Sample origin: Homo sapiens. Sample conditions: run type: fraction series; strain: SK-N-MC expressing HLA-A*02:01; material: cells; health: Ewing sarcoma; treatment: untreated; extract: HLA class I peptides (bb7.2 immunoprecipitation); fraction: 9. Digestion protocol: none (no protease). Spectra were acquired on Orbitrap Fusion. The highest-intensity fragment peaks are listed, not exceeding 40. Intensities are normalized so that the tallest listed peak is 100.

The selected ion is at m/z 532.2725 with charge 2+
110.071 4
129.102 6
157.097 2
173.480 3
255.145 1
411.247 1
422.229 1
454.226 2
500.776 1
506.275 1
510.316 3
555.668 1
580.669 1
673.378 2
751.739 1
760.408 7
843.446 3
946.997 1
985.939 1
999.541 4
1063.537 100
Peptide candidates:
#1 GVM[+15.9949]SYVRHV (confidence 99%)
Modifications: oxidation on M3; Chemical formula: C46H74N14O13S; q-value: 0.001; Protein match: Interferon regulatory factor 3 (IRF3, Q14653); Taxon: Homo sapiens
Labelled peaks:
110.071 4 H immonium
129.102 6 a2
157.097 2 b2
173.480 3 ?
255.145 1 y2
411.247 1 y3
422.229 1 y7-CH4SO^2
454.226 2 y7^2
500.776 1 ?
506.275 1 ?
510.316 3 y4
555.668 1 ?
580.669 1 ?
673.378 2 y5
751.739 1 ?
760.408 7 y6
843.446 3 y7-CH4SO
946.997 1 ?
985.939 1 ?
999.541 4 ?
1063.537 100 precursor